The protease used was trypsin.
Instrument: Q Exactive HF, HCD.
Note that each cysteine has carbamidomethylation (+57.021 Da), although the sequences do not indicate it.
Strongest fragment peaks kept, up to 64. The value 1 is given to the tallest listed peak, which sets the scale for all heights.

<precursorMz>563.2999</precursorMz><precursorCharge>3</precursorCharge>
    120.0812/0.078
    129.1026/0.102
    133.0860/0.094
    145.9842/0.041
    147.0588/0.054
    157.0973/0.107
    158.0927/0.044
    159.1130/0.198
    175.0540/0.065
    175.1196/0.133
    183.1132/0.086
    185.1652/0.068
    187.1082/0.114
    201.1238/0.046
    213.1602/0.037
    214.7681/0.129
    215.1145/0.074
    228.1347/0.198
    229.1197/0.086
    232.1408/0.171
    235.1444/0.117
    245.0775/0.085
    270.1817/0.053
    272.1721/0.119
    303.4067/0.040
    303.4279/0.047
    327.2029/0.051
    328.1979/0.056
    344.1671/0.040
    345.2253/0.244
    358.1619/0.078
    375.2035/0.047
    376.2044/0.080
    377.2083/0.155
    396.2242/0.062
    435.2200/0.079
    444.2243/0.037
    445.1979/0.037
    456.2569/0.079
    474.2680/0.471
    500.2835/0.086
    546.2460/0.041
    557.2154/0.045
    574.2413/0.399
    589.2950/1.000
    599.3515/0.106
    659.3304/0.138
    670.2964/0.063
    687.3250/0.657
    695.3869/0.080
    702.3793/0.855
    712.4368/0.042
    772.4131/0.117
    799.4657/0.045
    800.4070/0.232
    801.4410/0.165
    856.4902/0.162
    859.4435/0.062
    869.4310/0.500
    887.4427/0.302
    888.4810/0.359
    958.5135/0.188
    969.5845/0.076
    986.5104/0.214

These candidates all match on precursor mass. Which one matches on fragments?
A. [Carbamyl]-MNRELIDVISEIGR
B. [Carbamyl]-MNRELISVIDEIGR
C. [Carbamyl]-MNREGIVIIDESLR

Candidate B, [Carbamyl]-MNRELISVIDEIGR. For the b and y ions, the match counts are 11 for A, 17 for B and 4 for C.

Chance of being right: 90%
Annotated peaks: {"a1": 147.06, "y1-NH3": 158.09, "internal SV-CO": 159.11, "b1": 175.05, "y1": 175.12, "internal IS-H2O": 183.11, "internal VI-CO": 185.17, "internal SV": 187.11, "internal IS": 201.12, "internal VI": 213.16, "y2-NH3": 215.11, "internal ID": 229.12, "y2": 232.14, "internal DE": 245.08, "y3-NH3": 328.20, "b5++": 344.17, "y3": 345.23, "internal IDE": 358.16, "b7-H2O++": 435.22, "b7++": 444.22, "b3": 445.20, "y4-H2O": 456.26, "y4": 474.27, "a4": 546.25, "b4-NH3": 557.22, "b4": 574.24, "y5": 589.30, "a5": 659.33, "b5-NH3": 670.30, "b5": 687.33, "y6": 702.38, "a6": 772.41, "b6": 800.41, "y7": 801.44, "a7": 859.44, "b7-H2O": 869.43, "b7": 887.44, "y8": 888.48, "a8": 958.51, "b8": 986.51}